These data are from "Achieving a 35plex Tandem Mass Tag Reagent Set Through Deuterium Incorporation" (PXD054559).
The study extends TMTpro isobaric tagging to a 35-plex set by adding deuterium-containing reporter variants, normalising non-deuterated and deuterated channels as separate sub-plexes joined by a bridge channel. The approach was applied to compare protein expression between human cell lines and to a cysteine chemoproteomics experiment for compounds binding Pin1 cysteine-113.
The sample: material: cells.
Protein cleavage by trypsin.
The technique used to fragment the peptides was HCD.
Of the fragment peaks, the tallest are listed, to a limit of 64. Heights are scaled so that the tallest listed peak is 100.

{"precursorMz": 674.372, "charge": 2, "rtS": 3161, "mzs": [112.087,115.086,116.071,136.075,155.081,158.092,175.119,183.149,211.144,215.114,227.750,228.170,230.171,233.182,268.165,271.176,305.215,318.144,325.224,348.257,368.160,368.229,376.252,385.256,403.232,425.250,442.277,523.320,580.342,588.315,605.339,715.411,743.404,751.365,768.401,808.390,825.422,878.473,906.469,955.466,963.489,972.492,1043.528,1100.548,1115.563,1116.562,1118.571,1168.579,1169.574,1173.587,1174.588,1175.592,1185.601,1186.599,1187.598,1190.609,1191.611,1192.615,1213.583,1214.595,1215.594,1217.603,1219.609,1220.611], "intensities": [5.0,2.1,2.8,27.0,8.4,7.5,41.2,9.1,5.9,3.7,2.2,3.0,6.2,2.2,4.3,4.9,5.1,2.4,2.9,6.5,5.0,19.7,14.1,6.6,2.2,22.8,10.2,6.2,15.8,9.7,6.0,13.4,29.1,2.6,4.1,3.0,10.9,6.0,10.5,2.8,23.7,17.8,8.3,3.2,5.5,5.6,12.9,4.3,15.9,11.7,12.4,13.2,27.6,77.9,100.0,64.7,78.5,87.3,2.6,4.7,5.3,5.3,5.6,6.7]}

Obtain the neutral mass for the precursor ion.
Result 1346.729 Da; calc: (m/z − 1.00728) × 2.

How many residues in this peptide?
Its length is 9 residues.

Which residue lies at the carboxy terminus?
Arginine (R).

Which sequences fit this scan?
[+304.2071]-AFGYYGPLR
Probability: 99%

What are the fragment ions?
Imm-R-NH3	112.09
Imm-Y	136.08
y1-NH3	158.09
y1	175.12
internal GPL	268.17
y2-NH3	271.18
cleaved tag	305.22
internal YGP	318.14
a1	348.26
internal FGY	368.16
y3-NH3	368.23
b1	376.25
y3	385.26
y4-NH3	425.25
y4	442.28
b2	523.32
b3	580.34
y5-NH3	588.32
y5	605.34
a4	715.41
b4	743.40
y6	768.40
y7	825.42
a5	878.47
b5	906.47
y8-NH3	955.47
b6	963.49
y8	972.49

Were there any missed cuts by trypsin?
None.

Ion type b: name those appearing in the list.
b1, b2, b3, b4, b5 and b6.

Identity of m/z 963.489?
The annotation at m/z 963.489 is b6, which stands for the first 6 residues (AFGYYG), charge 1+.